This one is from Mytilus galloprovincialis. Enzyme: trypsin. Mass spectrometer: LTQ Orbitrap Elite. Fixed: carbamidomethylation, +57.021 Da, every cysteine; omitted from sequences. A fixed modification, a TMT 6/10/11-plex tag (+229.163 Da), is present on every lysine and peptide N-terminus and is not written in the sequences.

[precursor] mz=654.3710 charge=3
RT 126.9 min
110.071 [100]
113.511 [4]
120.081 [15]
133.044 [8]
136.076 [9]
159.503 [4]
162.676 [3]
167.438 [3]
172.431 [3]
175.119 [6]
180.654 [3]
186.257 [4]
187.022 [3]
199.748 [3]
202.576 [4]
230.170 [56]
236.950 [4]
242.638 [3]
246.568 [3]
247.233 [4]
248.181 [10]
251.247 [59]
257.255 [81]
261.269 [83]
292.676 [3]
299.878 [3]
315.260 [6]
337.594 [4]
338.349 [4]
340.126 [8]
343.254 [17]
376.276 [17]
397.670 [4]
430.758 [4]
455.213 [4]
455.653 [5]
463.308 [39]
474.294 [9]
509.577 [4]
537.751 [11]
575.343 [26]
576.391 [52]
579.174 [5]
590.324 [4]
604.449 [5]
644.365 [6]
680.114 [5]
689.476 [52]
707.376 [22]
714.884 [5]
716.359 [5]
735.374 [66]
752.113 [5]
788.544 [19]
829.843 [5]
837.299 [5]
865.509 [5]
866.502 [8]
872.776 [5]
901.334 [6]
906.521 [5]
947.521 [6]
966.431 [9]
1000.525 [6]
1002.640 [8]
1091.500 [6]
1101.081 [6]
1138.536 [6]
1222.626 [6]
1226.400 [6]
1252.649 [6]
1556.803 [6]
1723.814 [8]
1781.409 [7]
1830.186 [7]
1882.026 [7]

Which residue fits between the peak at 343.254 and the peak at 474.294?
Taking the difference yields 131.040, in agreement with methionine (M), residue mass 131.040.

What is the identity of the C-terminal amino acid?
K (lysine).

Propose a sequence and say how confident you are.
1) LMTCHSDVVLLSK | high, 99%

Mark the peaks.
110.071 -> imm H, 133.044 -> imm C(cam), 230.170 -> cleaved tag, 315.260 -> a1, 340.126 -> internal HSD, 343.254 -> b1, 376.276 -> y1, 463.308 -> y2, 474.294 -> b2, 537.751 -> b7 2+, 575.343 -> b3, 576.391 -> y3, 689.476 -> y4, 707.376 -> a4, 735.374 -> b4, 788.544 -> y5, 1002.640 -> y7

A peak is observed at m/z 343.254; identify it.
It is b1 at m/z 343.254: the first residue (L), charge 1+.